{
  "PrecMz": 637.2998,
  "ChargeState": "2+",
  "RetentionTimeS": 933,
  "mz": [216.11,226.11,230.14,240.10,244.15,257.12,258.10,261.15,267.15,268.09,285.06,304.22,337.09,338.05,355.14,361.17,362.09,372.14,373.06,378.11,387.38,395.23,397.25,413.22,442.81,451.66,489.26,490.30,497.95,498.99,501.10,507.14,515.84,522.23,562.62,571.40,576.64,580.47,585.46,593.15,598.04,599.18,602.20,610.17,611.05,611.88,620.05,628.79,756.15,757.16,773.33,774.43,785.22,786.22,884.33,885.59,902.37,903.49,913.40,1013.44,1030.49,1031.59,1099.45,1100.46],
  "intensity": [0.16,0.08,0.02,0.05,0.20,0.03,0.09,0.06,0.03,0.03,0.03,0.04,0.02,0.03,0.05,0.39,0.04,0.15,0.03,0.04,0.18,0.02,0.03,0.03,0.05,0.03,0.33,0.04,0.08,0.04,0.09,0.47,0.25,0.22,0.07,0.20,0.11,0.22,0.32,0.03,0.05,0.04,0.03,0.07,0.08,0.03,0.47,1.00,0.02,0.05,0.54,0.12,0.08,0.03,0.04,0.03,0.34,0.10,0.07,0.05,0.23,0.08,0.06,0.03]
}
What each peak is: [(304.22, "y2"), (361.17, "y3"), (489.26, "y4"), (773.33, "y6"), (387.38, "y6++"), (902.37, "y7"), (451.66, "y7++"), (1030.49, "y8"), (515.84, "y8++"), (580.47, "y9++"), (244.15, "b2"), (372.14, "b3"), (501.10, "b4"), (785.22, "b6"), (913.40, "b7"), (1099.45, "b9"), (884.33, "y7-H2O"), (1013.44, "y8-NH3"), (571.40, "y9-H2O++"), (226.11, "b2-H2O"), (355.14, "b3-NH3"), (216.11, "a2"), (362.09, "y3 isotope"), (373.06, "b3 isotope"), (490.30, "y4 isotope"), (774.43, "y6 isotope"), (786.22, "b6 isotope"), (903.49, "y7 isotope"), (1031.59, "y8 isotope"), (1100.46, "b9 isotope")]
Candidate: NEQEHFKGER
Assignment confidence: 99%
Mods: none; Calculated monoisotopic mass: 1272.5847 Da; Precursor error: +0.3 ppm; Organism: Bacillus subtilis; Stretches of unproven order: H5-F6

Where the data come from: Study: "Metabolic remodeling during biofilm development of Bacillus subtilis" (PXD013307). The sample is from Bacillus subtilis subsp. subtilis NCIB 3610 = ATCC 6051 = DSM 10. Digestion of the proteins employed trypsin. Peptide fragmentation: HCD. Fragment tolerance: 0.5 m/z.